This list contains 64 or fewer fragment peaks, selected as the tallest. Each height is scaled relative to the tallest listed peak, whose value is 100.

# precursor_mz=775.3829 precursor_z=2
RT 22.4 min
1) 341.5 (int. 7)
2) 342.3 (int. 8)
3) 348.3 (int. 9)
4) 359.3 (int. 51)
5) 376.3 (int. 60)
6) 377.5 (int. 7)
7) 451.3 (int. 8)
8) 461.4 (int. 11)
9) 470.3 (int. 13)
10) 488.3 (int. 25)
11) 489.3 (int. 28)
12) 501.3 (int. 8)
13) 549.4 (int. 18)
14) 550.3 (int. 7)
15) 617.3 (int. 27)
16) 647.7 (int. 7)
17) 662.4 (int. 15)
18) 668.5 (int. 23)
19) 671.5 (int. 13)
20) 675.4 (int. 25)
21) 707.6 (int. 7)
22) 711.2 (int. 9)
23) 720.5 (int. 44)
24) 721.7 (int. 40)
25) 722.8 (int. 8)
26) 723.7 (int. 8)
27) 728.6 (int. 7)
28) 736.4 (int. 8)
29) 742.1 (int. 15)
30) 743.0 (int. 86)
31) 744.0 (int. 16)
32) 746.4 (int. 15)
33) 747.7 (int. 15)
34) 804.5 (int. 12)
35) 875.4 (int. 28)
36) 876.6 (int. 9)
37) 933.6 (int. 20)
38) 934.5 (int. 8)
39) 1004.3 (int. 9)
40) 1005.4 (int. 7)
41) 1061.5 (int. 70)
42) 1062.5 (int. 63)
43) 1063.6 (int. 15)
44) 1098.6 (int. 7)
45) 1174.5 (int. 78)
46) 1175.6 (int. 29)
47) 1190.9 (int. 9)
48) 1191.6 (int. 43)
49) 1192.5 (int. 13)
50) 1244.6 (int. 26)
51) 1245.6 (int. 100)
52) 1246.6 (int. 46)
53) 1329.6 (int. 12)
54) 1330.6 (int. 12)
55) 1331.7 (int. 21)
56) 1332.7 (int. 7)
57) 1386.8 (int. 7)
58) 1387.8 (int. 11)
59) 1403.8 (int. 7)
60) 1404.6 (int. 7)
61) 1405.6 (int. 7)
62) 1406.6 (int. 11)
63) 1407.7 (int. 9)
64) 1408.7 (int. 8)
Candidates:
  (itraq8)-ALGEEEEEPSR, probability 99%
Mods: an iTRAQ 8-plex tag on the N-terminus; Elemental formula: C57[13C]7H104N17[15N]O26; Theoretical neutral mass: 1548.7574 Da; Mass error: -4.0 ppm; Matched intensity: 45%; Cleavages seen: 8 of 10; Source protein: Zinc finger protein 428 (Zfp428, D4A7Q6)
Annotation:
mz,ion
1174.5,y10
1061.5,y9
376.3,b1
359.3,y3
1191.6,b8
1175.6,y10 M+1
489.3,b2
875.4,y7
617.3,y5
488.3,y4
675.4,b4
933.6,b6
746.4,y6
470.3,y4-18
1192.5,b8 M+1
804.5,b5
461.4,a2
1004.3,y8
876.6,y7 M+1
348.3,a1
342.3,y3-17
934.5,b6 M+1
377.5,b1 M+1
1005.4,y8 M+1

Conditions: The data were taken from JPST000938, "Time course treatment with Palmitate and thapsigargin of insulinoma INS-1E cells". The sample analysed here came from Rattus rattus. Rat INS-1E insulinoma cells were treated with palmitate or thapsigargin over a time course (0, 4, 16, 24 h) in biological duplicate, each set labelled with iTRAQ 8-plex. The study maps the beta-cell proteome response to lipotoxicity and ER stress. Recorded for this sample: material: INS-1E insulinoma cells; strain: INS-1E. The digesting enzyme was trypsin. For these measurements the instrument was LTQ Orbitrap Velos and fragmentation was done by CID. Fragment masses are of low resolution, good to about 0.5 m/z.